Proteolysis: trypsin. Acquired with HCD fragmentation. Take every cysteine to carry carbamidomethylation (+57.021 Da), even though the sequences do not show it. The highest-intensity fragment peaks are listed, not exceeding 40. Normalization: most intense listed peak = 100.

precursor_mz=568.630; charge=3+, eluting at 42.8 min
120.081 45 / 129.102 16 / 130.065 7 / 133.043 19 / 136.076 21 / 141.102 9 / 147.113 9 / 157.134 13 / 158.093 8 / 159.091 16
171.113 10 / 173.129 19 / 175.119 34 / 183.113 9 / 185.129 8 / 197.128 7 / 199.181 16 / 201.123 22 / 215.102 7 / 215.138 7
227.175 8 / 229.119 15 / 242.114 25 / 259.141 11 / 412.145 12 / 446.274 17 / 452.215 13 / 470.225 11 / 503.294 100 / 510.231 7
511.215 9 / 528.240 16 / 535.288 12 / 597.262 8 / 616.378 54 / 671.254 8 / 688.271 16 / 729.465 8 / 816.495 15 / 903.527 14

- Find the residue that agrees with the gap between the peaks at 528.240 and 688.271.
  The difference is 160.031, which corresponds to cysteine (C) with carbamidomethylation, residue mass 160.031.

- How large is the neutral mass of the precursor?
  Using (m/z − 1.00728) × 3, the mass is 1702.868 Da.

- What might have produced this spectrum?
  QANDVCLSSLLGGLTR, probability 0.99

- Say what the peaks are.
  175.119: y1; 446.274: y4; 503.294: y5; 616.378: y6; 729.465: y7; 816.495: y8; 903.527: y9; 528.240: b5; 688.271: b6; 158.093: y1-NH3; 259.141: y2-NH3; 412.145: b4-NH3; 510.231: b5-H2O; 511.215: b5-NH3; 171.113: LG internal; 173.129: LS-CO internal; 183.113: LS-H2O internal; 197.128: LT-H2O internal; 199.181: LL-CO internal; 201.123: LS internal; 215.102: DV internal; 215.138: LT internal; 227.175: LL internal; 133.043: immonium C(cam)